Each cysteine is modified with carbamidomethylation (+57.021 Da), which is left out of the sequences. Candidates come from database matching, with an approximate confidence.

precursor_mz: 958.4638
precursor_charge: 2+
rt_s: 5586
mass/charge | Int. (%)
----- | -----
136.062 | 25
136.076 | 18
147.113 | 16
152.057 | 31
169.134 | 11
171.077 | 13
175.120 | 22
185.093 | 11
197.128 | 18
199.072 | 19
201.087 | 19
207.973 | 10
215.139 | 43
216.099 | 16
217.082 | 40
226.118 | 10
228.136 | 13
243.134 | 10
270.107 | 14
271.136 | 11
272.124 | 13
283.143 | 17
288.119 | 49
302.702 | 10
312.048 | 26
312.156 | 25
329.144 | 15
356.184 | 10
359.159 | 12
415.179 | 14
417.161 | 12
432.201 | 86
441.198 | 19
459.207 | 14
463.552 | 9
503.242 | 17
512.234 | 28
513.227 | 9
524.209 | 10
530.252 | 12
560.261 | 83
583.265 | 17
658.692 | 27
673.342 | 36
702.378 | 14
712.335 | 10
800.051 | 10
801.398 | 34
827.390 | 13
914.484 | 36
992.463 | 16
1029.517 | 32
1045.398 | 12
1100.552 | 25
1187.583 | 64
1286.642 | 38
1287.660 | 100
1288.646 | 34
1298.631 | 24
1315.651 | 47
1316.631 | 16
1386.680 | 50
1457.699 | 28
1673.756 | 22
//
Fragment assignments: y1 at 175.120, y3 at 432.201, y4 at 503.242, y5 at 560.261, y6 at 673.342, y7 at 801.398, y8 at 914.484, y9 at 1029.517, y10 at 1100.552, y11 at 1187.583, y12 at 1315.651, y13 at 1386.680, y14 at 1457.699, b2 at 243.134, b4 at 459.207, b5 at 530.252, y3-NH3 at 415.179, y12-NH3 at 1298.631, b3-H2O at 312.156, b4-H2O at 441.198, b5-H2O at 512.234, b6-H2O at 583.265, a2 at 215.139, internal SE-H2O at 199.072, internal EA at 201.087, internal QS at 216.099, internal SE at 217.082, internal GAP at 226.118, internal SEA-H2O at 270.107, internal EAA at 272.124, internal SEA at 288.119, internal SEAA at 359.159
Peptide call: EISEAAQSADIQIGAPCR, 99%
PTMs: only the fixed ones
Formula: C78H130N24O30S
Precursor mass error: +1.3 ppm
Explained intensity: 61%
Cleavages seen: 14 of 17
From protein: Cysteine and histidine-rich domain-containing protein 1 (chp-1, G5EEI8)
Taxon: Caenorhabditis elegans

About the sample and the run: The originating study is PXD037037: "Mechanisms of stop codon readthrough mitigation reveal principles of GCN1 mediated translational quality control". The study's record names Caenorhabditis elegans and Homo sapiens. Proteolysis: trypsin. Fragmentation by HCD; spectra measured on Q Exactive HF.